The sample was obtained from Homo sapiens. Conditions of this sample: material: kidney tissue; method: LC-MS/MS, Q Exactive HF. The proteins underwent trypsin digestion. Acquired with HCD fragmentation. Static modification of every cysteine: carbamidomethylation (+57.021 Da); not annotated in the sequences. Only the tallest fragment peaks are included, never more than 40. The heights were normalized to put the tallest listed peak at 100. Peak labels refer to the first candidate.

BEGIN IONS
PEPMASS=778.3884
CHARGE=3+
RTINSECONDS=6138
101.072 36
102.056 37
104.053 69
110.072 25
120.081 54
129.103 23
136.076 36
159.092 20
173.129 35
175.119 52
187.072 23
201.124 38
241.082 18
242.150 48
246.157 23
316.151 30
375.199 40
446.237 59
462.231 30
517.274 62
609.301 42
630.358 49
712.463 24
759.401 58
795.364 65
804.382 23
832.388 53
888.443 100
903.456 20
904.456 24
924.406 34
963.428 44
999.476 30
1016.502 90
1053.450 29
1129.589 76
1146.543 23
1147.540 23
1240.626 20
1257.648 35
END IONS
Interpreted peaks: 101.07 is Imm-Q; 102.06 is Imm-E; 104.05 is Imm-M; 129.10 is a1; 175.12 is y1; 242.15 is internal IQ; 375.20 is y3; 446.24 is y4; 517.27 is y5; 630.36 is y6; 759.40 is y7; 832.39 is b7; 888.44 is y8; 963.43 is b8; 999.48 is y9-NH3; 1016.50 is y9; 1129.59 is y10; 1240.63 is y11-NH3; 1257.65 is y11
Best match: [+43.0058]-LKSMEAEMIQLQEELAAAER (firm)
Theoretical neutral mass: 2332.1403 Da; Error: +1.3 ppm; Matched intensity: 60%; Bonds covered: 12 of 19; Protein match: Myosin-9 (MYH9, P35579); Residues: 1675-1694; Residues the ladder does not order: L1-E7, A18-E19